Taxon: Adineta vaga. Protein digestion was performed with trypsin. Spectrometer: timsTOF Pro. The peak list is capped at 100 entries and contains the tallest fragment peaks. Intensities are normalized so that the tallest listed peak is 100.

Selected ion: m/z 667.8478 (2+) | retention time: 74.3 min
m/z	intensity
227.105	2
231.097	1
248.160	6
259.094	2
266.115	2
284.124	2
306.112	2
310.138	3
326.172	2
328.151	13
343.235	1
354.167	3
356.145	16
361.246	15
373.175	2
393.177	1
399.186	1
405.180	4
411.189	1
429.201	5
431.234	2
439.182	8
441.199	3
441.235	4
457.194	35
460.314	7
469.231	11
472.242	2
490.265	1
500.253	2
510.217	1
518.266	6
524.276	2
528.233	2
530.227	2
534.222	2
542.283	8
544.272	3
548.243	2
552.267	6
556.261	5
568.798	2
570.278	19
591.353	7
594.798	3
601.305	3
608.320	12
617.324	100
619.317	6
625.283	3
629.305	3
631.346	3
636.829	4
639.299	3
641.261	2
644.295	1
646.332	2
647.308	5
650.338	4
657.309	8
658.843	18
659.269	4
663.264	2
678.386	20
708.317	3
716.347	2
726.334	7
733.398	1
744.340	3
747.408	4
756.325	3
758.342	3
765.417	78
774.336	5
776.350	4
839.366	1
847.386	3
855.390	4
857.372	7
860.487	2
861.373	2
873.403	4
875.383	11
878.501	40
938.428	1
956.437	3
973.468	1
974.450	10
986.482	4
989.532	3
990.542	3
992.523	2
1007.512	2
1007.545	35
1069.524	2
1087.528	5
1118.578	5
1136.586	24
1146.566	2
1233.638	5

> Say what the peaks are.
mz,ion
231.097,EE-28 internal
248.160,y(2)
259.094,EE internal
306.112,SSM internal
310.138,b(3)-18
328.151,b(3)
343.235,y(3)-18
356.145,PEE internal
361.246,y(3)
405.180,SSMV internal
429.201,a(4)
431.234,SMVL internal
439.182,b(4)-18
457.194,b(4)
460.314,y(4)
469.231,PEEI internal
542.283,a(5)
552.267,b(5)-18
556.261,PEEIS internal
568.798,y(10)^2+
570.278,b(5)
591.353,y(5)
608.320,y(11)-18^2+
617.324,y(11)^2+
639.299,b(6)-18
657.309,b(6)
658.843,precursor-18^2+
678.386,y(6)
716.347,a(7)
726.334,b(7)-18
744.340,b(7)
747.408,y(7)-18
765.417,y(7)
847.386,a(8)
857.372,b(8)-18
860.487,y(8)-18
875.383,b(8)
878.501,y(8)
956.437,b(9)-18
974.450,b(9)
989.532,y(9)-18
990.542,y(9)-18 isotope
1007.545,y(9)
1069.524,b(10)-18
1087.528,b(10)
1118.578,y(10)-18
1136.586,y(10)
1233.638,y(11)

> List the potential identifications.
TPEEISSMVLTK (very strong)

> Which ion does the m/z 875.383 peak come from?
That peak, m/z 875.383, is b(8): the first 8 residues (TPEEISSM), charge 1+.